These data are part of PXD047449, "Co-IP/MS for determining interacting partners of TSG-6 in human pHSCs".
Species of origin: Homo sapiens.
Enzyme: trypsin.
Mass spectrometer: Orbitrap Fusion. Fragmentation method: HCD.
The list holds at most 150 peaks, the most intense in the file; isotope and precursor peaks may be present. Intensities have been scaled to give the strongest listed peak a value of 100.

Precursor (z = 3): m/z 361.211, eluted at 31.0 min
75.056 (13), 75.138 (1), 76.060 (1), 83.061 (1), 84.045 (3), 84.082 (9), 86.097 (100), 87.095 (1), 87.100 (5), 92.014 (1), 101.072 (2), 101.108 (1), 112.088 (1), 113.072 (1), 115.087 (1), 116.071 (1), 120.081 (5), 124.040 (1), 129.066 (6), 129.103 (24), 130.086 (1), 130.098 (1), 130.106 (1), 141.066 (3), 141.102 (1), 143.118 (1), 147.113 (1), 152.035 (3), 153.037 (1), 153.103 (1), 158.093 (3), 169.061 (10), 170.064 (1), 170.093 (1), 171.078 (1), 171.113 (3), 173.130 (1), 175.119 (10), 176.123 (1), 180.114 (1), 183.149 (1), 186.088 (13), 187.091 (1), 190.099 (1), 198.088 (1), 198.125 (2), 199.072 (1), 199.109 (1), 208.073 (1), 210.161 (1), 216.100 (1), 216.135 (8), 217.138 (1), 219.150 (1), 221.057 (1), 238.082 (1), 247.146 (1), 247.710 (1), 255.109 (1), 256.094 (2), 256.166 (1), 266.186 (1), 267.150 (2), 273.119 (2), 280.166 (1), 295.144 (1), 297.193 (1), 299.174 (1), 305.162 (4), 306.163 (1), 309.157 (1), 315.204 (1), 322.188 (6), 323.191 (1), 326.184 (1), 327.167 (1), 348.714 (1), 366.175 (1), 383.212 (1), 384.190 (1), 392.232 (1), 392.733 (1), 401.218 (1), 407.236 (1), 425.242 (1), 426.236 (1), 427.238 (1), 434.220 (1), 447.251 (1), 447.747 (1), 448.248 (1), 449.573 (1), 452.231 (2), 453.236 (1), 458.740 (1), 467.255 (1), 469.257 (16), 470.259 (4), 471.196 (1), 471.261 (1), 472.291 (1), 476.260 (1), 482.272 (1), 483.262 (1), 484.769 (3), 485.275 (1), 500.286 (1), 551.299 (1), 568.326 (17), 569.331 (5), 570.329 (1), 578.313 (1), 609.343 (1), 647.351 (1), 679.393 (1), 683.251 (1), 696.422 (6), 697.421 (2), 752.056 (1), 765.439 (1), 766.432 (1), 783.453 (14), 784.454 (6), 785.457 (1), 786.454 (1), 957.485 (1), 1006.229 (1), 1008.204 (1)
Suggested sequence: IGQSKVFFR (confidence 0.99)
Modifications: none | Matched intensity: 74% | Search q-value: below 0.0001 | Species: Homo sapiens
Explained peaks: {"175.119": "y1", "322.188": "y2", "469.257": "y3", "568.326": "y4", "696.422": "y5", "348.714": "y5++", "783.453": "y6", "392.232": "y6++", "484.769": "y8++", "171.113": "b2", "299.174": "b3", "158.093": "y1-NH3", "305.162": "y2-NH3", "452.231": "y3-NH3", "551.299": "y4-NH3", "679.393": "y5-NH3", "765.439": "y6-H2O", "766.432": "y6-NH3", "447.251": "y7-H2O++", "447.747": "y7-NH3++", "476.260": "y8-NH3++", "153.103": "b2-H2O", "143.118": "a2", "186.088": "GQ internal", "198.088": "QS-H2O internal", "198.125": "SK-H2O internal", "216.100": "QS internal", "216.135": "SK internal", "219.150": "VF-CO internal", "247.146": "VF internal", "255.109": "GQS-H2O internal", "267.150": "FF-CO internal", "273.119": "GQS internal", "295.144": "FF internal", "297.193": "SKV-H2O internal", "315.204": "SKV internal", "401.218": "GQSK internal", "84.045": "Imm-Q-NH3", "84.082": "Imm-K-NH3", "86.097": "Imm-L/I", "101.072": "Imm-Q", "101.108": "Imm-K", "112.088": "Imm-R-NH3", "120.081": "Imm-F", "87.100": "Imm-L/I 13C", "176.123": "y1 13C", "187.091": "GQ internal 13C", "217.138": "SK internal 13C", "306.163": "y2-NH3 13C", "323.191": "y2 13C", "392.733": "y6++ 13C", "448.248": "y7-NH3++ 13C", "453.236": "y3-NH3 13C", "470.259": "y3 13C", "471.261": "y3 13C2", "569.331": "y4 13C", "570.329": "y4 13C2", "697.421": "y5 13C", "784.454": "y6 13C", "785.457": "y6 13C2", "786.454": "y6 13C3"}